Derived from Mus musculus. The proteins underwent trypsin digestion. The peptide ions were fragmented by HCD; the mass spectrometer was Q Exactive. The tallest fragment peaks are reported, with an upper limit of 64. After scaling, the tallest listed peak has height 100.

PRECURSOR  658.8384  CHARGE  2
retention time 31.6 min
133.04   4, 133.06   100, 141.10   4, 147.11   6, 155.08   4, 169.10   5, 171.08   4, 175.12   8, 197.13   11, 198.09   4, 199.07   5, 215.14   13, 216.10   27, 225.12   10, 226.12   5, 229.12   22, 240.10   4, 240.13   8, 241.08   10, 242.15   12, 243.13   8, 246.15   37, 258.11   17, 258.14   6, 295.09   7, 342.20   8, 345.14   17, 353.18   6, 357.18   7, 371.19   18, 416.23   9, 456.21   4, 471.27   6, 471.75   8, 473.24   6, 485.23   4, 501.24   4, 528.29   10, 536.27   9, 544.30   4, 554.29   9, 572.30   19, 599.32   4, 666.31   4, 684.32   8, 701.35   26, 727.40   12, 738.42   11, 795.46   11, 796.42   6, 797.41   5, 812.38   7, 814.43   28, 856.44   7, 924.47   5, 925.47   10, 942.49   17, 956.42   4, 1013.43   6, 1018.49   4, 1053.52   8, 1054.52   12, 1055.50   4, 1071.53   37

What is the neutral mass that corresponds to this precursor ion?
The expression (m/z − 1.00728) × 2 evaluates to 1315.662 Da.

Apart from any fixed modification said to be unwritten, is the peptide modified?
None to report.

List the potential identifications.
1. TNEKVELQELN (99%)

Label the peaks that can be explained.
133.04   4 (unknown), 133.06   100 (y1), 141.10   4 (unknown), 147.11   6 (unknown), 155.08   4 (unknown), 169.10   5 (unknown), 171.08   4 (unknown), 175.12   8 (unknown), 197.13   11 (unknown), 198.09   4 (b2-H2O), 199.07   5 (b2-NH3), 215.14   13 (int. EL-CO), 216.10   27 (b2), 225.12   10 (int. EL-H2O), 226.12   5 (unknown), 229.12   22 (y2-NH3), 240.10   4 (int. QE-H2O), 240.13   8 (int. EK-H2O), 241.08   10 (unknown), 242.15   12 (int. LQ), 243.13   8 (int. EL), 246.15   37 (y2), 258.11   17 (int. QE), 258.14   6 (int. EK), 295.09   7 (unknown), 342.20   8 (int. VEL), 345.14   17 (b3), 353.18   6 (int. ELQ-H2O), 357.18   7 (y3-H2O), 371.19   18 (int. ELQ), 416.23   9 (unknown), 456.21   4 (b4-NH3), 471.27   6 (unknown), 471.75   8 (b8++), 473.24   6 (b4), 485.23   4 (y4-H2O), 501.24   4 (unknown), 528.29   10 (unknown), 536.27   9 (b9++), 544.30   4 (unknown), 554.29   9 (b5-H2O), 572.30   19 (b5), 599.32   4 (unknown), 666.31   4 (unknown), 684.32   8 (b6-NH3), 701.35   26 (b6), 727.40   12 (unknown), 738.42   11 (unknown), 795.46   11 (unknown), 796.42   6 (b7-H2O), 797.41   5 (unknown), 812.38   7 (unknown), 814.43   28 (b7), 856.44   7 (unknown), 924.47   5 (unknown), 925.47   10 (b8-NH3), 942.49   17 (b8), 956.42   4 (unknown), 1013.43   6 (unknown), 1018.49   4 (unknown), 1053.52   8 (b9-H2O), 1054.52   12 (b9-NH3), 1055.50   4 (unknown), 1071.53   37 (b9)

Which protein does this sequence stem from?
Vimentin (Vim, P20152), residues 101 to 111; the same sequence is also encoded elsewhere (other genes: 1).

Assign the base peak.
m/z 133.06 is y1: the last residue (N), charge 1+.

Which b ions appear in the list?
b2, b3, b4, b5, b6, b7, b8 and b9.

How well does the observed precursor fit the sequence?
Expected m/z 658.8383; deviation +0.2 ppm.